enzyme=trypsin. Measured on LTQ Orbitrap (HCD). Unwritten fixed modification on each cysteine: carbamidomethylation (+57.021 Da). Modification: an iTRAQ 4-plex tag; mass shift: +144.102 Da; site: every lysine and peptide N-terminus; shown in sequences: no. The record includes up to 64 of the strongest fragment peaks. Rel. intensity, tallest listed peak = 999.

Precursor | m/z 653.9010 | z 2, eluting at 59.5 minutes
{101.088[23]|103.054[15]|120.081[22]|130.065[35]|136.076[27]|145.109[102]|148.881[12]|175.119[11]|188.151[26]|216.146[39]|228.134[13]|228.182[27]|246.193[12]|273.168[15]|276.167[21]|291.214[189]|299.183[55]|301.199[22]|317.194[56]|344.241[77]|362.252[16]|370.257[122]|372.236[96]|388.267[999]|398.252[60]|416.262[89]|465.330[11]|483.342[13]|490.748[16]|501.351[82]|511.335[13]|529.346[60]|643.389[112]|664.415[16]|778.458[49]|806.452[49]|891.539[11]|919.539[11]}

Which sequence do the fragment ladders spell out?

The precursor at m/z 653.9010, charge 2+, has a neutral mass of 1305.787 Da.

Reading the y ions from the C-terminus, with water plus a proton (19.018) as the start:
y1 291.214: +272.196 = K(+144.10)
y2 388.267: +97.053 = P
y3 501.351: +113.084 = L/I
y4 664.415: +163.064 = Y
y5 778.458: +114.043 = N
y6 891.539: +113.081 = L/I
Last y ion to MH+: 415.26 = a gap that this step does not resolve

b series (read from the N-terminus; start 1.007, a proton):
b1 216.146: +215.139 = A with the terminal +144.10
b2 317.194: +101.048 = T
b3 416.262: +99.068 = V
b4 529.346: +113.084 = L/I
b5 643.389: +114.043 = N
b6 806.452: +163.063 = Y
b7 919.539: +113.087 = L/I
How far from the last b ion to MH+ minus water? 369.25 = tentatively K(+144.10) + P, order unknown

Matched to ATVLNYLPK, 1305.790 Da calc. The mass differences alone cannot distinguish L from I.

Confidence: 0.99
Assignments:
136.08	immonium Y
145.11	intact tag
188.15	a1
216.15	b1
228.13	internal-LN
291.21	y1
299.18	b2-H2O
317.19	b2
370.26	y2-H2O
388.27	y2
398.25	b3-H2O
416.26	b3
483.34	y3-H2O
501.35	y3
511.34	b4-H2O
529.35	b4
643.39	b5
664.42	y4
778.46	y5
806.45	b6
891.54	y6
919.54	b7